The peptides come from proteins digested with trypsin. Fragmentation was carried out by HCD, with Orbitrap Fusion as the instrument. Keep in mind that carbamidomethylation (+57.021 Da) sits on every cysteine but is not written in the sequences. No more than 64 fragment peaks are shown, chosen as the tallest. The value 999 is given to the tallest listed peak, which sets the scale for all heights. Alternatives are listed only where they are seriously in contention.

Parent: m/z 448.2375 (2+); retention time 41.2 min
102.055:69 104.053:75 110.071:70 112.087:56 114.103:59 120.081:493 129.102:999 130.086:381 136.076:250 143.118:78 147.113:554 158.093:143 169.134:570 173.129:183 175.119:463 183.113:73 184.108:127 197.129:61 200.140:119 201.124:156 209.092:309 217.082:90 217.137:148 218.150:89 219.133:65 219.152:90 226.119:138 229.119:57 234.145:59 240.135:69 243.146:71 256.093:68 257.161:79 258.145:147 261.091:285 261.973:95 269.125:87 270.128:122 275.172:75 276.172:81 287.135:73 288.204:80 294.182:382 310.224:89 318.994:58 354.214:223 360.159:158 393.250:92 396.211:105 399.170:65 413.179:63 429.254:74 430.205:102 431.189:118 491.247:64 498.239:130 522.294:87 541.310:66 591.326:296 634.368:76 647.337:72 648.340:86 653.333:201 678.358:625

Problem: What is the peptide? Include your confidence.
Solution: {"NKMEVFK": "99%"}

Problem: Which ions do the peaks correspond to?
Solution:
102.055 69 imm E
104.053 75 imm M
110.071 70 unassigned
112.087 56 unassigned
114.103 59 unassigned
120.081 493 imm F
129.102 999 y1-H2O
130.086 381 y1-NH3
136.076 250 unassigned
143.118 78 unassigned
147.113 554 y1
158.093 143 unassigned
169.134 570 unassigned
173.129 183 unassigned
175.119 463 unassigned
183.113 73 unassigned
184.108 127 unassigned
197.129 61 unassigned
200.140 119 unassigned
201.124 156 unassigned
209.092 309 unassigned
217.082 90 unassigned
217.137 148 unassigned
218.150 89 unassigned
219.133 65 unassigned
219.152 90 unassigned
226.119 138 b2-NH3
229.119 57 unassigned
234.145 59 unassigned
240.135 69 unassigned
243.146 71 b2
256.093 68 unassigned
257.161 79 unassigned
258.145 147 unassigned
261.091 285 unassigned
261.973 95 unassigned
269.125 87 unassigned
270.128 122 unassigned
275.172 75 unassigned
276.172 81 y2-H2O
287.135 73 unassigned
288.204 80 unassigned
294.182 382 y2
310.224 89 unassigned
318.994 58 unassigned
354.214 223 unassigned
360.159 158 int(MEV)
393.250 92 y3
396.211 105 unassigned
399.170 65 unassigned
413.179 63 unassigned
429.254 74 unassigned
430.205 102 unassigned
431.189 118 unassigned
491.247 64 unassigned
498.239 130 unassigned
522.294 87 y4
541.310 66 unassigned
591.326 296 unassigned
634.368 76 unassigned
647.337 72 unassigned
648.340 86 unassigned
653.333 201 y5
678.358 625 unassigned

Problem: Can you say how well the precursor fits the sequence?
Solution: The calculated m/z comes out at 448.2389, for an error of -3.2 ppm.

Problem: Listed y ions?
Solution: y1, y2, y3, y4 and y5.